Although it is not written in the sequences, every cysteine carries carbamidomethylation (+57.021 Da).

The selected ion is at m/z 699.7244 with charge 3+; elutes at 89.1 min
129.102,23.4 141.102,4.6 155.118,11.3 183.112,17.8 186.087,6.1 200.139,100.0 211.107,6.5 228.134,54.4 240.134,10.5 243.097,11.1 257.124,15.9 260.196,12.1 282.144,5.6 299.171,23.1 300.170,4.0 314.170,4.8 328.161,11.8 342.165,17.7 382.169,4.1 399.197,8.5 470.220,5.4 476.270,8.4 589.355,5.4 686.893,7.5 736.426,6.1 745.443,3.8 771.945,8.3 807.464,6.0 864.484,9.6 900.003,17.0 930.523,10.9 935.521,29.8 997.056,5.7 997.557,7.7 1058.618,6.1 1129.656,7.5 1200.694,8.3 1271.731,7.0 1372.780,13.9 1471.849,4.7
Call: NLAANAAVTAAAKGQGVLSEKL
Chance of being right: 99%
Mods: none
Calculated monoisotopic mass: 2096.1590 Da
Matched intensity: 74%
Backbone bonds with an ion: 16 of 21
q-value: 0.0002
Fragment annotation: 260.20 -> y2, 476.27 -> y4, 589.36 -> y5, 745.44 -> y7, 930.52 -> y9, 1058.62 -> y10, 1129.66 -> y11, 1200.69 -> y12, 1271.73 -> y13, 1372.78 -> y14, 686.89 -> y14++, 1471.85 -> y15, 736.43 -> y15++, 771.95 -> y16++, 807.46 -> y17++, 864.48 -> y18++, 900.00 -> y19++, 935.52 -> y20++, 228.13 -> b2, 299.17 -> b3, 211.11 -> b2-NH3, 282.14 -> b3-NH3, 200.14 -> a2, 186.09 -> int(AN), 257.12 -> int(AAN), 328.16 -> int(AANA)

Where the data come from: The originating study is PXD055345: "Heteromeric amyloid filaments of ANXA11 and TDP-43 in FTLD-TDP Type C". This sample is of Homo sapiens origin. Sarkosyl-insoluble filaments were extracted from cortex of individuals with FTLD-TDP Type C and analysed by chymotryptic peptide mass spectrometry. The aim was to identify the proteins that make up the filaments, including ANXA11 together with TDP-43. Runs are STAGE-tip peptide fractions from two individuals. Peptides were produced with chymotrypsin as the protease. Acquisition: HCD on Q Exactive Plus.